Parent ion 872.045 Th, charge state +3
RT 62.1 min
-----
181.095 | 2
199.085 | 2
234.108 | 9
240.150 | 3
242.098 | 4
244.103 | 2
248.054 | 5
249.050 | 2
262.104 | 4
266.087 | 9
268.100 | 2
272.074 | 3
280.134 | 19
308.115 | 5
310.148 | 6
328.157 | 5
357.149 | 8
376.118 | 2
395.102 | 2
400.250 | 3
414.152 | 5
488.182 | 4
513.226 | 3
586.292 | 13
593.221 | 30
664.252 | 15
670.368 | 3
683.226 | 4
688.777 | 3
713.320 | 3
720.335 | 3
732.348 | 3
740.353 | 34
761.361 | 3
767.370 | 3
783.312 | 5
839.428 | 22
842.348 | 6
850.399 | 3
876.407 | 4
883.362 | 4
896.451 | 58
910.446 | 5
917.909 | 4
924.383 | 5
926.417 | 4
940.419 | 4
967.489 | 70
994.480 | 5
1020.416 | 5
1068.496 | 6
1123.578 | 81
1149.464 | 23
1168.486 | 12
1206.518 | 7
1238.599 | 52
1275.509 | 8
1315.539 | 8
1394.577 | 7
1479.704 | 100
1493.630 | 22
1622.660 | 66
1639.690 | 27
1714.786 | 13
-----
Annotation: 593.221 is y5+; 664.252 is y6+ +A; 883.362 is b7+; 1020.416 is b8+ +H; 1149.464 is b9+ +E; 1394.577 is b12+ +GST; 1493.630 is b13+ +V; 1622.660 is b14+ +E; 926.417 is b16++ +KT; 1714.786 is y16-NH3+; 1275.509 is b11-H2O+; 688.777 is b12-H2O++; 917.909 is b16-NH3++; 280.134 is a2+; 488.182 is int. PTEC(cam)
Best candidate: (cam)-SYSC(cam)QVTHEGSTVEKTVAPTEC(cam)S 0.40
Measured neutral mass: 2613.113 Da

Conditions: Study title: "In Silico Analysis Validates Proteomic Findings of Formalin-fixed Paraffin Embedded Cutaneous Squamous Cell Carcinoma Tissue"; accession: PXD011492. Taxonomy: Homo sapiens. The protease used was trypsin. Run on LTQ Orbitrap.